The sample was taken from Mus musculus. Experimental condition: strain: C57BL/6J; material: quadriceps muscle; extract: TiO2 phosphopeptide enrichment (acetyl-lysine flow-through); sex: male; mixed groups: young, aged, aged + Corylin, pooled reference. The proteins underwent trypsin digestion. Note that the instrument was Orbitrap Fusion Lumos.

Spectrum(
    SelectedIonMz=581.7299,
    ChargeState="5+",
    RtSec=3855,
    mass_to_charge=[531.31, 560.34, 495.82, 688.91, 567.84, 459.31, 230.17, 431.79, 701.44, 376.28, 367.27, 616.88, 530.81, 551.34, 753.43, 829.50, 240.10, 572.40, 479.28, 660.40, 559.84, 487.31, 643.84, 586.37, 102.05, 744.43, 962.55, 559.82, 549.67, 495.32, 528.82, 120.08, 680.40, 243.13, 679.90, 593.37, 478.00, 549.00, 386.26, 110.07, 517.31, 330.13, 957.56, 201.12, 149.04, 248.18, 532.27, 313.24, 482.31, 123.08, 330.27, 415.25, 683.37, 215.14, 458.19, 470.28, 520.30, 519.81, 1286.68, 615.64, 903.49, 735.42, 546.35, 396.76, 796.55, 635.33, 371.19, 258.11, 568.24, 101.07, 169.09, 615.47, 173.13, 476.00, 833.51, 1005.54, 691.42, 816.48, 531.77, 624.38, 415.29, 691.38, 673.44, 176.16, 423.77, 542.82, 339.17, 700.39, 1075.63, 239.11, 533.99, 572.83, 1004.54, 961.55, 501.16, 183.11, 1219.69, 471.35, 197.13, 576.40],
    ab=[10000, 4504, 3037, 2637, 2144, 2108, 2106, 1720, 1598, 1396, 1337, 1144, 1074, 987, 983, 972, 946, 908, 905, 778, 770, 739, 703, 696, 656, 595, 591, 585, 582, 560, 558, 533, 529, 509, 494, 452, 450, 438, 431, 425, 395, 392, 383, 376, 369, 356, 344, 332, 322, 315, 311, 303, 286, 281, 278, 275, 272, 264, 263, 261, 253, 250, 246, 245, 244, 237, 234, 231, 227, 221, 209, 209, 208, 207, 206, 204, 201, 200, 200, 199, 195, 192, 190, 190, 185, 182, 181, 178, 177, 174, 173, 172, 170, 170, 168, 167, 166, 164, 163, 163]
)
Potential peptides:
#1 TK(tmt)LEQQVDDLEGSLEQEK(tmt)K(tmt), 99%
Modified residues: a TMT 6/10/11-plex tag on K2, a TMT 6/10/11-plex tag on K18 and a TMT 6/10/11-plex tag on K19
Molecular formula: C117[13C]12H217N28[15N]3O43
Backbone bonds with an ion: 16 of 18
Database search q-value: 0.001
Fragment annotation: 101.07 -> Imm-Q, 102.05 -> Imm-E, 173.13 -> int. SL-CO, 183.11 -> int. SL-H2O, 201.12 -> int. SL, 215.14 -> int. LE-CO, 230.17 -> tag ion, 240.10 -> int. EQ-H2O, 243.13 -> int. LE, 258.11 -> int. EQ, 330.13 -> int. VDD, 367.27 -> y2++, 371.19 -> int. LEQ, 376.28 -> y1, 415.25 -> b5++, 431.79 -> y3++, 458.19 -> int. QVDD, 459.31 -> b2, 470.28 -> b6-H2O++, 471.35 -> int. K(tmt)L, 479.28 -> b6++, 487.31 -> y4-NH3++, 495.82 -> y4++, 519.81 -> b7-H2O++, 520.30 -> b7-NH3++, 528.82 -> b7++, 551.34 -> y5-H2O++, 560.34 -> y5++, 572.40 -> b3, 616.88 -> y6++, 635.33 -> b9-NH3++, 643.84 -> b9++, 660.40 -> y7++, 673.44 -> a4, 679.90 -> y8-H2O++, 680.40 -> y8-H2O++ 13C, 688.91 -> y8++, 691.38 -> b10-H2O++, 700.39 -> b10++, 701.44 -> b4, 744.43 -> y9-H2O++, 753.43 -> y9++, 829.50 -> b5, 957.56 -> b6, 1286.68 -> b9